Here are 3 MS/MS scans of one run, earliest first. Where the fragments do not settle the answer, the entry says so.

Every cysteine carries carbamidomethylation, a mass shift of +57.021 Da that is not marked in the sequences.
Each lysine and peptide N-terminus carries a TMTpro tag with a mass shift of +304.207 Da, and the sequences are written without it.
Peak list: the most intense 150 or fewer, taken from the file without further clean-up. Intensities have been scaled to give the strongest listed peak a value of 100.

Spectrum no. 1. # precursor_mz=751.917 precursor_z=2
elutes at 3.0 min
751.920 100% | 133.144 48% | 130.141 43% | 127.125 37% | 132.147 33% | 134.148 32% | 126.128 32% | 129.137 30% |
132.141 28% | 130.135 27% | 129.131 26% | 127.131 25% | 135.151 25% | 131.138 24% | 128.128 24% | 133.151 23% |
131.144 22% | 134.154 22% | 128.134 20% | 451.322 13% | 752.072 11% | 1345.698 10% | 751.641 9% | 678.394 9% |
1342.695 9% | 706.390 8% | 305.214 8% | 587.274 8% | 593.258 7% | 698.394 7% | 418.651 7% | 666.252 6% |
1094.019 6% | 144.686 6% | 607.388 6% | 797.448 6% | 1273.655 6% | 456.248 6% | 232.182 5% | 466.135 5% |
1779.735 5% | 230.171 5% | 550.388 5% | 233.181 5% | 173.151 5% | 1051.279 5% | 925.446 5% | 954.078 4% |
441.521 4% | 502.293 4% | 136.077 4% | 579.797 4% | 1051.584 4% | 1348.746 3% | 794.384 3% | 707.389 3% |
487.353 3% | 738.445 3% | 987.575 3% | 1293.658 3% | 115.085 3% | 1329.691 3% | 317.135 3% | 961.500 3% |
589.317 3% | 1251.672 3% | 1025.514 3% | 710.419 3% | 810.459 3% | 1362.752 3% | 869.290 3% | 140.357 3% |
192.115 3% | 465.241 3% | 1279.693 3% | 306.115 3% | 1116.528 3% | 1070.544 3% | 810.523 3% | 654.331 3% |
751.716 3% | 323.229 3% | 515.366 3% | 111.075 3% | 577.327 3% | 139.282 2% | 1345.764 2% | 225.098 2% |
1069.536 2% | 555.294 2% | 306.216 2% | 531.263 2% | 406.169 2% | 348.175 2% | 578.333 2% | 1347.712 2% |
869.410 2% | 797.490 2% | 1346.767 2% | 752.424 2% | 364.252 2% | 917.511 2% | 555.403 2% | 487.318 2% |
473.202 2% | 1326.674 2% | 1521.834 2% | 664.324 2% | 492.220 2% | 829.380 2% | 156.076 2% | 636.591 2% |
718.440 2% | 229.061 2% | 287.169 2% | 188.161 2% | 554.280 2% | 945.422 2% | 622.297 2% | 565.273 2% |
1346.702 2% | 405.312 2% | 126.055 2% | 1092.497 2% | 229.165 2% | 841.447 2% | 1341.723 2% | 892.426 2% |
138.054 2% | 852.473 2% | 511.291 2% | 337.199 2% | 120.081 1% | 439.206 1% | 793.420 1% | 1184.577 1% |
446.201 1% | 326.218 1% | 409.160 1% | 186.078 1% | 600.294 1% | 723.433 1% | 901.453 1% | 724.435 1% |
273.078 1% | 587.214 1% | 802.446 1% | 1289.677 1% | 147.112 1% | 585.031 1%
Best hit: QSWSVCK - moderate / QSWSCVK - very low
Annotation under the best match:
* 126.13 = tag reporter
* 127.13 = tag reporter
* 127.13 = tag reporter
* 128.13 = tag reporter
* 128.13 = tag reporter
* 129.13 = tag reporter
* 129.14 = tag reporter
* 130.14 = tag reporter
* 130.14 = tag reporter
* 131.14 = tag reporter
* 131.14 = tag reporter
* 132.14 = tag reporter
* 132.15 = tag reporter
* 133.14 = tag reporter
* 133.15 = tag reporter
* 134.15 = tag reporter
* 134.15 = tag reporter
* 135.15 = tag reporter
* 305.21 = whole tag
* 306.22 = whole tag 13C
* 451.32 = y(1)
* 502.29 = b(2)-H2O
* 678.39 = a(3)
* 706.39 = b(3)
* 707.39 = b(3) 13C
* 710.42 = y(3)
* 751.92 = prec^2
* 752.42 = prec^2 13C
* 793.42 = b(4)
* 797.45 = y(4)
* 1070.54 = y(6)

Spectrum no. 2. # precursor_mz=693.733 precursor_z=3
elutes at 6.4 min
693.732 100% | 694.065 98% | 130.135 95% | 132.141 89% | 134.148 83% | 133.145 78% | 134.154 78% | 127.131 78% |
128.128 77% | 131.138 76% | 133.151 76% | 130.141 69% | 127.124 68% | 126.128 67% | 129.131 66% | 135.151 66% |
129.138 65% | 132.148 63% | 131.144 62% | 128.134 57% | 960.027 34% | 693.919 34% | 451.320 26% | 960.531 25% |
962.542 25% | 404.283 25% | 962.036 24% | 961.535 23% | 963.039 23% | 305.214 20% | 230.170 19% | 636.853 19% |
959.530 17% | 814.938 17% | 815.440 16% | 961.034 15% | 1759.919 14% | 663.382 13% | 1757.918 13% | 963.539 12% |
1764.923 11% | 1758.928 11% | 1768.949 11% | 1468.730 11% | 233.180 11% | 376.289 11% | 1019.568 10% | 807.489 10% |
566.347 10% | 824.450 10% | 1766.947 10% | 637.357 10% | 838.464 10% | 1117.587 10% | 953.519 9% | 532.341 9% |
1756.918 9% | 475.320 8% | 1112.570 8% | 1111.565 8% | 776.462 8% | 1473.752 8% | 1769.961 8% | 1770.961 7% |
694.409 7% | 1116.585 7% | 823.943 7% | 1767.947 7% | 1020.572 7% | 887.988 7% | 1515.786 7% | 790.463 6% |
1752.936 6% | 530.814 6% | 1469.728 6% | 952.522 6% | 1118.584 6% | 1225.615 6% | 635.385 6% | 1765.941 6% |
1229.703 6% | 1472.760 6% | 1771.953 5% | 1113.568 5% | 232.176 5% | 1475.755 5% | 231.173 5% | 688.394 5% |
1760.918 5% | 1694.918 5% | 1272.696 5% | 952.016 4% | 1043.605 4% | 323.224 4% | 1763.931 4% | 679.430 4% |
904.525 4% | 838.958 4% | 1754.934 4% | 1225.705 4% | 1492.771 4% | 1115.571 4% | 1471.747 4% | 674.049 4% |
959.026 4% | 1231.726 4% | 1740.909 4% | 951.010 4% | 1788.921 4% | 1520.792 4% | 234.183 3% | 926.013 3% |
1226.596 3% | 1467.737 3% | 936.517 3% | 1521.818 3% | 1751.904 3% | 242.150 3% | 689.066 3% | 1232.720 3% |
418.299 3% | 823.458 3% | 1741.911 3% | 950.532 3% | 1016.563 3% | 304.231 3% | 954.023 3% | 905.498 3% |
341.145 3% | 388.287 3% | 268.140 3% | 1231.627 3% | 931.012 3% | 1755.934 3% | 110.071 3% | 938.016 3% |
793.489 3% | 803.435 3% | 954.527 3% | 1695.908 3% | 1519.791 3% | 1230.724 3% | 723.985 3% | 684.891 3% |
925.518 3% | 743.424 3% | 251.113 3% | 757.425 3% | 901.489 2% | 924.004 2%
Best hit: VAGMLQRPDQLDK - very high
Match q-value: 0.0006; Taxon: Homo sapiens; Residues the ladder does not order: P8-D9
Annotation:
* 126.13 = tag reporter
* 127.12 = tag reporter
* 127.13 = tag reporter
* 128.13 = tag reporter
* 128.13 = tag reporter
* 129.13 = tag reporter
* 129.14 = tag reporter
* 130.14 = tag reporter
* 130.14 = tag reporter
* 131.14 = tag reporter
* 131.14 = tag reporter
* 132.14 = tag reporter
* 132.15 = tag reporter
* 133.15 = tag reporter
* 133.15 = tag reporter
* 134.15 = tag reporter
* 134.15 = tag reporter
* 135.15 = tag reporter
* 305.21 = whole tag
* 341.15 = PDQ internal
* 376.29 = a(1)
* 404.28 = b(1)
* 451.32 = y(1)
* 475.32 = b(2)
* 530.81 = b(7)^2
* 532.34 = b(3)
* 566.35 = y(2)
* 635.39 = a(4)
* 636.85 = b(9)^2
* 637.36 = b(9)^2 13C
* 663.38 = b(4)
* 679.43 = y(3)
* 693.73 = prec^3
* 694.07 = prec^3 13C
* 757.43 = b(11)^2
* 776.46 = b(5)
* 790.46 = y(4)-NH3
* 807.49 = y(4)
* 814.94 = b(12)^2
* 815.44 = b(12)^2 13C
* 838.46 = y(12)^2
* 838.96 = y(12)^2 13C
* 904.53 = b(6)
* 905.50 = y(5)-NH3
* 1019.57 = y(6)
* 1020.57 = y(6) 13C
* 1043.61 = b(7)-NH3
* 1272.70 = b(9)

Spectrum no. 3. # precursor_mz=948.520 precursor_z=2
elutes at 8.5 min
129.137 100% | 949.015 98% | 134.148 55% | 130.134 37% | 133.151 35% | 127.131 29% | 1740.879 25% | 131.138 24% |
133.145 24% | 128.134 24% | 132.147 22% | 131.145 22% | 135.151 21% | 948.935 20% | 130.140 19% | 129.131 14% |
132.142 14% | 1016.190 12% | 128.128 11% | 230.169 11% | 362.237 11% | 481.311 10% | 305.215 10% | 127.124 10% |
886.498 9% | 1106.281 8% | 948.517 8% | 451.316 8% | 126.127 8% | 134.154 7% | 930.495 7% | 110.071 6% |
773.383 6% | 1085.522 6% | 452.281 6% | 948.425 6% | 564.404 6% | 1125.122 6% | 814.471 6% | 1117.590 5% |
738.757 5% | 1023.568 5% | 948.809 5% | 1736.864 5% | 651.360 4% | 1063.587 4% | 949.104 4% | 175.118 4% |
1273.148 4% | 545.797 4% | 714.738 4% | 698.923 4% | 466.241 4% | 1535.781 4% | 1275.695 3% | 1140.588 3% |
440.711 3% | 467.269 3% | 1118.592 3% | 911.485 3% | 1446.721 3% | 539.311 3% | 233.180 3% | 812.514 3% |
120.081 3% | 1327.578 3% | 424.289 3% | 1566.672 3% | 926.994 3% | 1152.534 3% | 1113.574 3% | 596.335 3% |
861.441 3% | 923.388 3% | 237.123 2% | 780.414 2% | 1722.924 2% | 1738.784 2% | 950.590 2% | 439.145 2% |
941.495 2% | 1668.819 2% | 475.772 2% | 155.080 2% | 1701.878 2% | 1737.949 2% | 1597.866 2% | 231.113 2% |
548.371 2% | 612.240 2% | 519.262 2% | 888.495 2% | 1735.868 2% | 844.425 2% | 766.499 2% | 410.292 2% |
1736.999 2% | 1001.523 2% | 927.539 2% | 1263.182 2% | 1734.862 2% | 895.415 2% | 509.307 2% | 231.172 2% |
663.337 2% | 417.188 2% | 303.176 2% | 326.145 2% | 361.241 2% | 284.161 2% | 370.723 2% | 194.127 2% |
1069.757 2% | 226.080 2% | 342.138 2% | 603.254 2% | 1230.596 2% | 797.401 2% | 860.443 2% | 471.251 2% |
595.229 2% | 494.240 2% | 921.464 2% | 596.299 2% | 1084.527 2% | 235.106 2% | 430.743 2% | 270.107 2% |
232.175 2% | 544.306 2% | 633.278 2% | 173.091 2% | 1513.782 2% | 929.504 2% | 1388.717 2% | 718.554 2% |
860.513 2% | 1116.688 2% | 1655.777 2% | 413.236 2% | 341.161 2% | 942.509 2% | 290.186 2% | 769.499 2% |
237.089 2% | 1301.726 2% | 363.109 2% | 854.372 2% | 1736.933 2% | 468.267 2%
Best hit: FSGSGAGTDFTLK - high
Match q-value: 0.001; Residues the ladder does not order: S4-T8, F10-T11
Annotation:
* 120.08 = imm. F
* 126.13 = tag reporter
* 127.12 = tag reporter
* 127.13 = tag reporter
* 128.13 = tag reporter
* 128.13 = tag reporter
* 129.13 = tag reporter
* 129.14 = tag reporter
* 130.13 = tag reporter
* 130.14 = tag reporter
* 131.14 = tag reporter
* 131.15 = tag reporter
* 132.14 = tag reporter
* 132.15 = tag reporter
* 133.15 = tag reporter
* 133.15 = tag reporter
* 134.15 = tag reporter
* 134.15 = tag reporter
* 135.15 = tag reporter
* 305.22 = whole tag
* 424.29 = a(1)
* 451.32 = y(1)
* 452.28 = b(1)
* 539.31 = b(2)
* 564.40 = y(2)
* 596.34 = b(3)
* 812.51 = y(4)
* 927.54 = y(5)
* 948.52 = prec^2
* 1084.53 = b(9)

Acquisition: Sample from Homo sapiens. Sample conditions: run type: fraction series; material: spinal cord tissue; extract: high-pH reversed-phase peptide fraction; fraction: 06. Protein cleavage by trypsin. The measurements used Orbitrap Astral as the mass spectrometer and HCD for fragmentation.